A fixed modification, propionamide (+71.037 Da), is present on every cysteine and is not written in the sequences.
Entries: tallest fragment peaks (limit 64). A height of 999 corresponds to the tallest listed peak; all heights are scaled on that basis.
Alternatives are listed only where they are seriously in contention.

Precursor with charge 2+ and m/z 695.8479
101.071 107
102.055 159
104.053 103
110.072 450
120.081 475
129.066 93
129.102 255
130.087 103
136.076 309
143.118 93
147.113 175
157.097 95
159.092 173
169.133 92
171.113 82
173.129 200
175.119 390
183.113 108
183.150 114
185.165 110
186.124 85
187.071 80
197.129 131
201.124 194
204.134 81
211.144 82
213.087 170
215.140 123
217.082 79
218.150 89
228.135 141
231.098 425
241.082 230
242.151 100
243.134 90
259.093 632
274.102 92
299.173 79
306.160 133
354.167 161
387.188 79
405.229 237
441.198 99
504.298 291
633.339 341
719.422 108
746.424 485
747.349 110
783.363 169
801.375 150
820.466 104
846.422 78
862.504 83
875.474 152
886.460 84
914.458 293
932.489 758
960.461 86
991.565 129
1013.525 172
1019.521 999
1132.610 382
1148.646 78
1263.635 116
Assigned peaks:
a_1	102.06
imm(M)	104.05
internal LS-28	173.13
y_1	175.12
internal LS-18	183.11
internal GE	187.07
internal LS	201.12
internal EL-28	215.14
a_2	231.10
b_2-18	241.08
internal EL	243.13
b_2	259.09
internal SGE	274.10
y_2	306.16
b_3-18	354.17
internal ELSG	387.19
y_3	405.23
b_4-18	441.20
y_4	504.30
y_5	633.34
y_6	746.42
y_7	875.47
y_8	932.49
y_9	1019.52
y_10	1132.61
Hits: {"EELSGELEVVMR": 0.99}
Modifications: none | Formula: C58H99N15O22S | Theoretical neutral mass: 1389.6810 Da | Precursor mass error: +0.2 ppm | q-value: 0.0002 | Order not fixed by the main ion series: none

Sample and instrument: The proteins had been digested by trypsin. Spectra were acquired on Q Exactive.